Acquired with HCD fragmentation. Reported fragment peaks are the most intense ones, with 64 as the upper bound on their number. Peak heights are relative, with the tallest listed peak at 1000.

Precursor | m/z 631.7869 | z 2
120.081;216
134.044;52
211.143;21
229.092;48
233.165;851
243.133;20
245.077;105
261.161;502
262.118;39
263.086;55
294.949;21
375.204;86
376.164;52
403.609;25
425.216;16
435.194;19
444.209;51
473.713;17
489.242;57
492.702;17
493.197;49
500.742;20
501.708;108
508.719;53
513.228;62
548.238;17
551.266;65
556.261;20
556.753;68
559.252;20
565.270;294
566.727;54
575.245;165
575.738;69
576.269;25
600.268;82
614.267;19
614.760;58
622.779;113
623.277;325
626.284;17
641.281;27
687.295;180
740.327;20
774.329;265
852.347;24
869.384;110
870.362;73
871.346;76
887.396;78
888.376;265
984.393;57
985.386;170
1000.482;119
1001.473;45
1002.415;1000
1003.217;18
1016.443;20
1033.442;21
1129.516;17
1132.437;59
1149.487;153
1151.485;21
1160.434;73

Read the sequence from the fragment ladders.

With a charge of 2+, the precursor at m/z 631.7869 amounts to 1261.559 Da as a neutral molecule.

Reading the y ions from the C-terminus, with water plus a proton (19.018) as the start:
y1 134.044: +115.026 = D
y2 263.086: +129.042 = E
y3 376.164: +113.078 = L/I
y4 513.228: +137.064 = H
y5 600.268: +87.040 = S
y6 687.295: +87.027 = S
y7 774.329: +87.034 = S
y8 888.376: +114.047 = N
y9 1002.415: +114.039 = N
y10 1149.487: +147.072 = F
Subtract the last y ion from the whole peptide (MH+): 113.08 = L/I

b series read N-terminus first; origin at a proton (1.007):
b2 261.161: +260.154 = a gap that could be F + L/I
b3 375.204: +114.043 = N
b4 489.242: +114.038 = N
b5 576.269: +87.027 = S
b? 887.396: +311.127 = an open gap
b? 1000.482: +113.086 = L/I
b? 1129.516: +129.034 = E
Last b ion to whole peptide (MH+, less water): 115.04 = D

The spectrum matches LFNNSSSHLED, whose calculated mass is 1261.557 Da. The ladders do not distinguish L from I.

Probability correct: 0.99
Fragment matches: 134.044: y1 | 263.086: y2 | 376.164: y3 | 513.228: y4 | 600.268: y5 | 687.295: y6 | 774.329: y7 | 888.376: y8 | 1002.415: y9 | 501.708: y9++ | 1149.487: y10 | 575.245: y10++ | 261.161: b2 | 375.204: b3 | 489.242: b4 | 576.269: b5 | 887.396: b8 | 444.209: b8++ | 1000.482: b9 | 500.742: b9++ | 1129.516: b10 | 565.270: b10++ | 245.077: y2-H2O | 871.346: y8-NH3 | 984.393: y9-H2O | 985.386: y9-NH3 | 492.702: y9-H2O++ | 493.197: y9-NH3++ | 1132.437: y10-NH3 | 566.727: y10-NH3++ | 559.252: b5-NH3 | 869.384: b8-H2O | 870.362: b8-NH3 | 435.194: b8-H2O++ | 556.261: b10-H2O++ | 556.753: b10-NH3++ | 233.165: a2 | 622.779: prec-H2O++ | 623.277: prec-NH3++ | 229.092: int(NN) | 243.133: int(LE) | 262.118: int(FN) | 425.216: int(SSHL) | 120.081: F immonium